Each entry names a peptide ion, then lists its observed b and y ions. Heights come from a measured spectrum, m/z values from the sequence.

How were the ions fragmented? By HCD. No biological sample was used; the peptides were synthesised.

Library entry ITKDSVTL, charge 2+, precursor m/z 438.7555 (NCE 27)
132.102[100] (y1)
215.139[25] (b2)
233.150[79] (y2)
373.208[15] (b7++)
382.213[6] (y7++)
458.261[4] (b4)
545.293[7] (b5)
644.361[46] (b6)
662.372[51] (y6)
745.409[49] (b7)
763.420[83] (y7)

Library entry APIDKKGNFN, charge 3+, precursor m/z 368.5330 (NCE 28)
133.061[81] (y1)
169.097[28] (b2)
280.129[11] (y2)
282.181[3] (b3)
354.195[12] (y6++)
397.208[8] (b4)
411.709[10] (y7++)
412.735[4] (b8++)
468.251[37] (y8++)
486.269[7] (b9++)
516.777[100] (y9++)
579.289[8] (y5)
707.383[10] (y6)
822.410[33] (y7)
935.495[8] (y8)

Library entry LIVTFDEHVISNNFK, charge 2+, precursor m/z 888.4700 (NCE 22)
147.113[14] (y1)
227.175[45] (b2)
294.181[10] (y2)
326.244[16] (b3)
408.224[10] (y3)
427.292[10] (b4)
522.267[8] (y4)
609.299[61] (y5)
675.328[11] (y11++)
689.387[10] (b6)
722.383[55] (y6)
725.852[55] (y12++)
741.883[12] (b13++)
775.386[100] (y13++)
818.429[9] (b7)
821.452[16] (y7)
955.488[21] (b8)
958.510[29] (y8)
1054.557[28] (b9)
1087.553[20] (y9)
1167.641[37] (b10)
1202.580[33] (y10)
1254.673[9] (b11)
1349.648[16] (y11)
1368.716[13] (b12)
1450.696[22] (y12)
1549.765[10] (y13)

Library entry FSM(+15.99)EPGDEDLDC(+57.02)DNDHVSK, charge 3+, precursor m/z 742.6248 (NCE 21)
234.145[5] (y2)
235.108[7] (b2)
382.143[7] (b3)
487.703[7] (y8++)
511.186[29] (b4)
545.217[2] (y9++)
601.759[5] (y10++)
659.272[2] (y11++)
665.260[15] (b6)
723.794[5] (y12++)
809.818[5] (y14++)
858.344[100] (y15++)
922.866[17] (y16++)
974.400[2] (y8)
996.383[15] (y17++)
996.865[15] (b17++)
1024.356[2] (b9)
1039.899[7] (y18++)
1040.381[7] (b18++)
1089.427[5] (y9)

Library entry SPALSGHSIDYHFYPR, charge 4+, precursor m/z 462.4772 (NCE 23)
175.119[3] (y1)
185.092[17] (b2)
256.129[8] (b3)
272.172[3] (y2)
325.666[3] (b7++)
360.185[5] (y5++)
369.213[2] (b4)
422.535[4] (b12+++)
435.235[7] (y3)
441.716[60] (y6++)
445.547[4] (y10+++)
483.238[13] (b10++)
493.565[17] (y12+++)
499.230[2] (y7++)
531.260[29] (y13+++)
554.939[100] (y14+++)
555.772[5] (y8++)
582.303[15] (y4)
587.290[25] (y15+++)
599.288[18] (y9++)
650.326[3] (b7)
696.328[3] (y11++)
719.362[2] (y5)
739.844[13] (y12++)
796.386[3] (y13++)
965.469[2] (b10)

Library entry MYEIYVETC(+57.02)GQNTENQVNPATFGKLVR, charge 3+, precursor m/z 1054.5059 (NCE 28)
175.119[31] (y1)
274.187[6] (y2)
295.111[62] (b2)
387.271[9] (y3)
424.154[100] (b3)
494.801[6] (y9++)
537.238[19] (b4)
551.822[12] (y10++)
572.388[16] (y5)
719.456[12] (y6)
799.370[9] (b6)
820.504[16] (y7)
894.474[9] (y16++)
987.014[6] (y18++)
988.594[72] (y9)
1067.029[16] (y19++)
1102.637[44] (y10)
1117.553[34] (y20++)
1182.074[38] (y21++)
1201.705[16] (y11)
1231.608[34] (y22++)
1313.140[28] (y23++)
1369.682[9] (y24++)
1434.203[12] (y25++)
1443.807[12] (y13)
1673.897[6] (y15)

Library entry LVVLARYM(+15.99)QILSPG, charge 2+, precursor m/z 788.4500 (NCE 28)
173.092[100] (y2)
213.160[13] (b2)
260.124[38] (y3)
312.228[8] (b3)
373.208[1] (y4)
425.312[2] (b4)
545.807[19] (b9++)
602.350[14] (b10++)
652.450[3] (b6)
658.892[2] (b11++)
702.408[8] (b12++)
815.514[1] (b7)
962.549[5] (b8)
1090.608[10] (b9)
1151.588[1] (y10)
1203.692[13] (b10)
1264.672[1] (y11)
1316.776[23] (b11)
1403.808[40] (b12)

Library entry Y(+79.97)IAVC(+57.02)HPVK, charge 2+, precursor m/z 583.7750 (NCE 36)
147.113[33] (y1)
246.181[6] (y2)
320.665[2] (y5++)
343.234[52] (y3)
357.121[43] (b2)
370.200[2] (y6++)
405.718[5] (y7++)
428.158[19] (b3)
480.293[14] (y4)
640.324[39] (y5)
739.392[35] (y6)
810.429[100] (y7)
824.316[2] (b6)
923.513[2] (y8)

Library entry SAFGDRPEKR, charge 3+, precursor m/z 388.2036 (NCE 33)
159.076[17] (b2)
175.119[38] (y1)
303.214[33] (y2)
343.209[23] (y5++)
400.722[4] (y6++)
429.233[59] (y7++)
502.767[100] (y8++)
529.309[21] (y4)
538.286[14] (y9++)